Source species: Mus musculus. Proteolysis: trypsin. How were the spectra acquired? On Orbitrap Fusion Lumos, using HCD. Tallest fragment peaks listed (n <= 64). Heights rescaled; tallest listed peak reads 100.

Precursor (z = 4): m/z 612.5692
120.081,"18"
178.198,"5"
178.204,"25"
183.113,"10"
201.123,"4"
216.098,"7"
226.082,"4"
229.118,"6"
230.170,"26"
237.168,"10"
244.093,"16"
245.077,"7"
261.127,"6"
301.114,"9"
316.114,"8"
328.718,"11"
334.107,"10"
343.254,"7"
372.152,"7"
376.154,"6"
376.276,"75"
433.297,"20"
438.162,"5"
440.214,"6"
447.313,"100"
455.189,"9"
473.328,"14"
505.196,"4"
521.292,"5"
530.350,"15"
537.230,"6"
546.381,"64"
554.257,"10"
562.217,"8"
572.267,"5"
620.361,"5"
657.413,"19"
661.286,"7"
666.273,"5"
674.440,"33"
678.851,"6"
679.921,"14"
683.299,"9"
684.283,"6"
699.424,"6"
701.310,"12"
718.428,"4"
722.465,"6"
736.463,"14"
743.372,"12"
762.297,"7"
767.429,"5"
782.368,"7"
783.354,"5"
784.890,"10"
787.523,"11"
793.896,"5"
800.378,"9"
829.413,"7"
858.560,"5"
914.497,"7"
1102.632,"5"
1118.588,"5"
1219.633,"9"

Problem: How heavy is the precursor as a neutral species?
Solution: In daltons, 2446.248, from (m/z − 1.00728) × 4.

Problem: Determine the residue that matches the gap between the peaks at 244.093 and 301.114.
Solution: That is a gap of 57.021, so it matches glycine (G) (residue mass 57.021).

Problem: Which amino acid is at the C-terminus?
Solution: K = lysine.

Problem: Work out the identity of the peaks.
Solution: 376.28 y1 +K[+229.1629]; 447.31 y2 +A; 546.38 y3 +V; 674.44 y4 +Q; 787.52 y5 +I; 858.56 y6 +A; 1102.63 y8 +DE; 244.09 b2 +NE; 301.11 b3 +G; 372.15 b4 +A; 572.27 b6 +TV; 701.31 b7 +E; 800.38 b8 +V; 657.41 y4-NH3; 226.08 b2-H2O; 455.19 b5-H2O; 554.26 b6-H2O; 683.30 b7-H2O; 684.28 b7-NH3; 782.37 b8-H2O; 783.35 b8-NH3; 216.10 a2; 183.11 internal TV-H2O; 201.12 internal TV; 229.12 internal VE; 245.08 internal DE; 261.13 internal M[+15.9949]L; 316.11 internal DEA; 334.11 internal GEM[+15.9949]; 376.15 internal M[+15.9949]LD; 505.20 internal EM[+15.9949]LD; 230.17 whole tag

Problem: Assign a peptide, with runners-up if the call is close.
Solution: NEGATVEVVGEM[+15.9949]LDEAIQVAK[+229.1629]
Posterior probability: 99%
Next best: none found

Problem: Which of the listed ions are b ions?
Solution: b2, b3, b4, b6, b7 and b8.

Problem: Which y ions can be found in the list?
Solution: y1, y2, y3, y4, y5, y6 and y8.